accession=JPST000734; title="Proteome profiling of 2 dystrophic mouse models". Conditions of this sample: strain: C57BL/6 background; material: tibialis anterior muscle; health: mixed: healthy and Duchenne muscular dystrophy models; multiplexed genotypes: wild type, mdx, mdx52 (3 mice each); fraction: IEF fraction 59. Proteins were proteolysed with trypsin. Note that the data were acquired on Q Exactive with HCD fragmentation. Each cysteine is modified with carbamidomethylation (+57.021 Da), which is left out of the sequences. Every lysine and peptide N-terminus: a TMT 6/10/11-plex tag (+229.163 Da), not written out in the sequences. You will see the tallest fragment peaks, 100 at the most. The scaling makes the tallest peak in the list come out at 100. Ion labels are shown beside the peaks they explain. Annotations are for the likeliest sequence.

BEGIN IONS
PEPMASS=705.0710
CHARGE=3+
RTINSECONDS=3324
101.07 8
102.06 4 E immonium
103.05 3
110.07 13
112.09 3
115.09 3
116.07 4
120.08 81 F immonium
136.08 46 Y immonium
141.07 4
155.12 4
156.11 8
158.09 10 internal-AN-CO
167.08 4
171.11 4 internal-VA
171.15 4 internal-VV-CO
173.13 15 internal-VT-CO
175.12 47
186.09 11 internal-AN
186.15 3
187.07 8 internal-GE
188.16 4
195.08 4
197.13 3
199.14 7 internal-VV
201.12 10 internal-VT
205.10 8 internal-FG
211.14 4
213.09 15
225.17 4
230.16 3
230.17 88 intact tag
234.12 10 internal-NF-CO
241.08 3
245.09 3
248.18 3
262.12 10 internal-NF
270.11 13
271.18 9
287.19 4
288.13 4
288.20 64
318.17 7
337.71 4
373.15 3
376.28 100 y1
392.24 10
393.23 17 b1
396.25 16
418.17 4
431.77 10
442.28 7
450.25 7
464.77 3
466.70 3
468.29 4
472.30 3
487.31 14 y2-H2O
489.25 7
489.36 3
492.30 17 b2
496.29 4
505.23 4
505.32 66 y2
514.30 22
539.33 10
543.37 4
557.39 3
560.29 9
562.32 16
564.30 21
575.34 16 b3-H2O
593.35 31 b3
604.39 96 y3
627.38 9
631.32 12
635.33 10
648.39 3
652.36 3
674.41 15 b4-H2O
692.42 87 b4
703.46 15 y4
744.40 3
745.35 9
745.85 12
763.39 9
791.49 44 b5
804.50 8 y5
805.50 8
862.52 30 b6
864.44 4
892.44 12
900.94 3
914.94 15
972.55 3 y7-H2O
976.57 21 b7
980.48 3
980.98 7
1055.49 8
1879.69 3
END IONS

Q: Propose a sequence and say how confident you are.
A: YVTVVANFGETVVEK
Confidence: 99%
Runners-up: none in contention

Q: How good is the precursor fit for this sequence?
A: The m/z calculates to 705.0697, so the error is +1.9 ppm.

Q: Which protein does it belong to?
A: Complement C3 (C3, P01027), residues 106 to 120.

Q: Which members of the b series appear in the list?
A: b1, b2, b3, b4, b5, b6 and b7.

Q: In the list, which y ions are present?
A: y1, y2, y3, y4 and y5.